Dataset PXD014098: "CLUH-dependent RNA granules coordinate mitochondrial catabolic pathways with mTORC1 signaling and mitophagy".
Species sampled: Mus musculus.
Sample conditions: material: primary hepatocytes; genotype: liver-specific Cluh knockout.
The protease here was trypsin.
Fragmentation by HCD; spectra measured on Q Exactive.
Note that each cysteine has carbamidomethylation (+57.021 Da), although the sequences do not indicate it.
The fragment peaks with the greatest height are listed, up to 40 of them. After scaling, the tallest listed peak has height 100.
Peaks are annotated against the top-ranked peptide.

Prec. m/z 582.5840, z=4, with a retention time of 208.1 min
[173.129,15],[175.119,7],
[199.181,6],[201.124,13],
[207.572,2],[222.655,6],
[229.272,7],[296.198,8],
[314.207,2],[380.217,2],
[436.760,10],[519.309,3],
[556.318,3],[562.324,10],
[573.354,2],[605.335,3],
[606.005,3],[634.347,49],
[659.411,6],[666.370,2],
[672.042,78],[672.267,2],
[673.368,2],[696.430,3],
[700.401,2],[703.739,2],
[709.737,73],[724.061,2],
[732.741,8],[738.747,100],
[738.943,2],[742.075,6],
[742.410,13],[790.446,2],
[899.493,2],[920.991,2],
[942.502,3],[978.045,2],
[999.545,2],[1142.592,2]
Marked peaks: 175.119 [y1 +R], 222.655 [y3 2+ +LR], 573.354 [y4 +E], 380.217 [y5 2+ +W], 436.760 [y6 2+ +L], 700.401 [y11 2+], 519.309 [y12 3+ +R], 562.324 [y13 3+ +E], 605.335 [y14 3+ +E], 634.347 [y15 3+ +S], 672.042 [y16 3+ +L], 709.737 [y17 3+ +I], 738.747 [y18 3+ +S], 201.124 [b2 +LS], 314.207 [b3 +I], 942.502 [b16 2+], 556.318 [y4-NH3], 742.410 [y5-NH3], 296.198 [b3-H2O], 173.129 [a2]
Interpretation: LSILSEERTALLELWELRR
Confidence: 99%
Formula: C104H175N29O31
Calculated mass: 2326.3009 Da
Explained intensity: 86%
Organism: Mus musculus
Measured neutral mass: 2326.307 Da
Residues whose order the peaks leave open: T9-E13, L17-R18